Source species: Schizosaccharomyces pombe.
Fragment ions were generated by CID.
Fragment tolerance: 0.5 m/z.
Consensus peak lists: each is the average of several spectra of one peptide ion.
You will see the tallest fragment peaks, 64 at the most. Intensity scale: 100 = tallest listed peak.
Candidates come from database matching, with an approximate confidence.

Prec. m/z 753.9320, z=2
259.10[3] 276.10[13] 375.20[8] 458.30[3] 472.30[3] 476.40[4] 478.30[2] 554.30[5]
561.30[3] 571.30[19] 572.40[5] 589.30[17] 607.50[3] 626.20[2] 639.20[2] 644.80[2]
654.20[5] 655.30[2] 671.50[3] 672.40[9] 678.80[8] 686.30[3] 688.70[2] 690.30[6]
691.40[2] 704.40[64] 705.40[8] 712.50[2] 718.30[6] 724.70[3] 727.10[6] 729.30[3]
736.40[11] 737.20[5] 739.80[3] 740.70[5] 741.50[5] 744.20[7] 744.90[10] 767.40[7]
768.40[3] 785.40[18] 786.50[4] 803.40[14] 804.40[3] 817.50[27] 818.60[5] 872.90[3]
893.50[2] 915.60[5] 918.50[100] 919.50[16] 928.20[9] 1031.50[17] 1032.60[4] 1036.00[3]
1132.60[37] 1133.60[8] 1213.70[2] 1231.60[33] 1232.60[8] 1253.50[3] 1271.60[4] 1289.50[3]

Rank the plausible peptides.
FQVTITLPEFIAK [0.99]

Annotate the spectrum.
y4 478.30 | y6 704.40 | y7 817.50 | y8 918.50 | y9 1031.50 | y10 1132.60 | y11 1231.60 | b2 276.10 | b3 375.20 | b5 589.30 | b6 690.30 | b7 803.40 | y6-H2O 686.30 | y11-H2O 1213.70 | b2-NH3 259.10 | b4-H2O 458.30 | b5-H2O 571.30 | b6-H2O 672.40 | b7-H2O 785.40 | b11-H2O 1271.60 | a5 561.30 | precursor-H2O^2 744.90 | b6 M+1 691.40 | y6 M+1 705.40 | b7 M+1 804.40 | y7 M+1 818.60 | y8 M+1 919.50 | y9 M+1 1032.60 | y10 M+1 1133.60 | y11 M+1 1232.60

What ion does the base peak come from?
Peak at m/z 918.50, assigned y8: the last 8 residues (TLPEFIAK), charge 1+.

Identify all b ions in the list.
b2, b3, b5, b6 and b7.